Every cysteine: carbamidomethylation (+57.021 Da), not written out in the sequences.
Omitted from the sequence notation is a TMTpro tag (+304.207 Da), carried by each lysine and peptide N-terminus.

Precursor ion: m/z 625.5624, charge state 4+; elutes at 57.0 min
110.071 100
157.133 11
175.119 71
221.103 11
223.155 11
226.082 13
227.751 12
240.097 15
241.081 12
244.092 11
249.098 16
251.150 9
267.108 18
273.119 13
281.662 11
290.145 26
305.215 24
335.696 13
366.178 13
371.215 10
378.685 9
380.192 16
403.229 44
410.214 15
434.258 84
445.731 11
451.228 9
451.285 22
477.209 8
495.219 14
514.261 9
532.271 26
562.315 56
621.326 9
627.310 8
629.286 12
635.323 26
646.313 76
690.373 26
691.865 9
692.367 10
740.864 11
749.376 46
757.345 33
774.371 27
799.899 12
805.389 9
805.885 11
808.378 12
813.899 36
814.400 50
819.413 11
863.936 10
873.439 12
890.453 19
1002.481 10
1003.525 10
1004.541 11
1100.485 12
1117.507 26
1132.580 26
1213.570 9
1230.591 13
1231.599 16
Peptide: EQQEAIEHIDEVQNEIDR
Estimated confidence: 99%
Modified residues: only the fixed ones
Formula: C98[13C]7H168N28[15N]2O40
Calculated monoisotopic mass: 2498.2210 Da
Precursor mass error: -0.2 ppm
Matched intensity: 84%
Backbone bonds with an ion: 17 of 17
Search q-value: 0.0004
Fragment assignments:
| m/z | ion |
|---|---|
| 110.071 | imm. H |
| 175.119 | y1 |
| 223.155 | internal-HI-28 |
| 226.082 | internal-NE-18 |
| 244.092 | internal-NE |
| 249.098 | internal-EH-18 |
| 251.150 | internal-HI |
| 267.108 | internal-EH |
| 273.119 | y2-17 |
| 290.145 | y2 |
| 305.215 | intact tag |
| 366.178 | internal-HID |
| 378.685 | y6-18(2+) |
| 380.192 | internal-IEH |
| 403.229 | y3 |
| 434.258 | b1 |
| 451.228 | internal-AIEH |
| 495.219 | internal-EHID |
| 514.261 | y4-18 |
| 532.271 | y4 |
| 562.315 | b2 |
| 629.286 | y5-17 |
| 635.323 | b8(2+) |
| 646.313 | y5 |
| 690.373 | b3 |
| 691.865 | b9(2+) |
| 692.367 | b9(2+) M+1 |
| 740.864 | b10-17(2+) |
| 749.376 | b10(2+) |
| 757.345 | y6-17 |
| 774.371 | y6 |
| 805.389 | y13(2+) |
| 805.885 | y13(2+) M+1 |
| 813.899 | b11(2+) |
| 814.400 | b11(2+) M+1 |
| 819.413 | b4 |
| 873.439 | y7 |
| 890.453 | b5 |
| 1002.481 | y8 |
| 1003.525 | b6 |
| 1100.485 | y9-17 |
| 1117.507 | y9 |
| 1132.580 | b7 |
| 1213.570 | y10-17 |
| 1230.591 | y10 |
| 1231.599 | y10 M+1 |

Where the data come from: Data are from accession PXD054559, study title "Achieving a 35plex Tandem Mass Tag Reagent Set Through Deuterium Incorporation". Sample source (organism): Homo sapiens. Peptides were generated by digestion with trypsin. Fragmented by HCD.